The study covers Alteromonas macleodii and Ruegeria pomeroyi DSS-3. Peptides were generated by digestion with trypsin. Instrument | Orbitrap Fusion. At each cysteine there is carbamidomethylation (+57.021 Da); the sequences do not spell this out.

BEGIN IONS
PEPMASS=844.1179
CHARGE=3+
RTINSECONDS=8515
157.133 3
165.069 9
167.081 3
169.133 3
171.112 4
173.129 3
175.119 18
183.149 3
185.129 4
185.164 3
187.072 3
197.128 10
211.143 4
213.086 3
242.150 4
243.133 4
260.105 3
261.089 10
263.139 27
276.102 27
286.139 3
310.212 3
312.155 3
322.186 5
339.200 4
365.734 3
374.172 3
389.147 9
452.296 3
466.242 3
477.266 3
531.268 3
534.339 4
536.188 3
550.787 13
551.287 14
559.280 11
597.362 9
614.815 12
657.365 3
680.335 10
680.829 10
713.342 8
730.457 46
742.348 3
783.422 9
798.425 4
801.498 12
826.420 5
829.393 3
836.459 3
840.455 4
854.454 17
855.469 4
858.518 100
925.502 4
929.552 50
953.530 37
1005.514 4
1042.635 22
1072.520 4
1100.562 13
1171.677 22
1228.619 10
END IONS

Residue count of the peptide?
It contains 24 residues.

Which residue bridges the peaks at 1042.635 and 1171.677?
The residue matching the gap of 129.042 is glutamate (E), residue mass 129.043.

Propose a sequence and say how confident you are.
IPSLSVGEAVM(+15.99)QMELAGAPVLVFR, 98%

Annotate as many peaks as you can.
ion	m/z
internal LA-CO	157.133
internal PV-CO	169.133
internal AV	171.112
y1	175.119
a2	183.149
internal LA	185.129
internal GE	187.072
internal PV	197.128
b2	211.143
internal LAG	242.150
internal EL	243.133
internal QM	260.105
internal ME	261.089
internal M(+15.99)Q	276.102
internal VGE	286.139
internal PVL	310.212
y2	322.186
y6 2+	365.734
internal MEL	374.172
internal QME	389.147
y4	534.339
b6	597.362
y6	730.457
b8	783.422
y7	801.498
b9	854.454
y8	858.518
y9	929.552
b10	953.530
y10	1042.635
b11	1100.562
y11	1171.677
b12	1228.619

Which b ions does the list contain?
b2, b6, b8, b9, b10, b11 and b12.